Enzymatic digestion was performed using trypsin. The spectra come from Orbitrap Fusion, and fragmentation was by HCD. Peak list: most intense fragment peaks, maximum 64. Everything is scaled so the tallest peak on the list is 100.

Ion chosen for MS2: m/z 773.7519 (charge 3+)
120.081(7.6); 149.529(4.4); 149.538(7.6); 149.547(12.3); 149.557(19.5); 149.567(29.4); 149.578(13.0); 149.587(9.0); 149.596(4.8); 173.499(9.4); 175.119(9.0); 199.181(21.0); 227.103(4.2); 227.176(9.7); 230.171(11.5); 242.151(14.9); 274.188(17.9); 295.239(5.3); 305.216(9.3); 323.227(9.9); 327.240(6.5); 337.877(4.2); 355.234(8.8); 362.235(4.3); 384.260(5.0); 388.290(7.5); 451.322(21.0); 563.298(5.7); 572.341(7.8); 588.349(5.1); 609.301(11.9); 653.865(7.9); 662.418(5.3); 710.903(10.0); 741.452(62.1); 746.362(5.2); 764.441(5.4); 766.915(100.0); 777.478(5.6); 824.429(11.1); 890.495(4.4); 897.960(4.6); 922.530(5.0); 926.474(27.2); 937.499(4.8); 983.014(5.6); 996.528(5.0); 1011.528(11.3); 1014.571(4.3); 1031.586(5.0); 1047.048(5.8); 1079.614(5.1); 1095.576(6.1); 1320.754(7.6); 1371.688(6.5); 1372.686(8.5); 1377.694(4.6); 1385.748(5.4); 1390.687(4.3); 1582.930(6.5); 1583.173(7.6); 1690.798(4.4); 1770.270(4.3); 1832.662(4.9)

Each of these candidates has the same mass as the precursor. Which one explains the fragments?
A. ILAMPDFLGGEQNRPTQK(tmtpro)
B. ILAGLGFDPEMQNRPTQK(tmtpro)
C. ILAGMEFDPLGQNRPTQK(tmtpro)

The answer is B.

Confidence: 99%
Fragment ions:
- 120.08: imm(F)
- 199.18: a2
- 227.18: b2
- 242.15: LAG internal
- 305.22: whole tag
- 327.24: a4
- 355.23: b4
- 451.32: y1
- 588.35: y7²⁺
- 653.87: y8²⁺
- 662.42: y3-H2O
- 766.92: y10²⁺
- 777.48: y4
- 824.43: y11²⁺
- 897.96: y12²⁺
- 926.47: y13²⁺
- 983.01: y14²⁺
- 1011.53: y15²⁺
- 1047.05: y16²⁺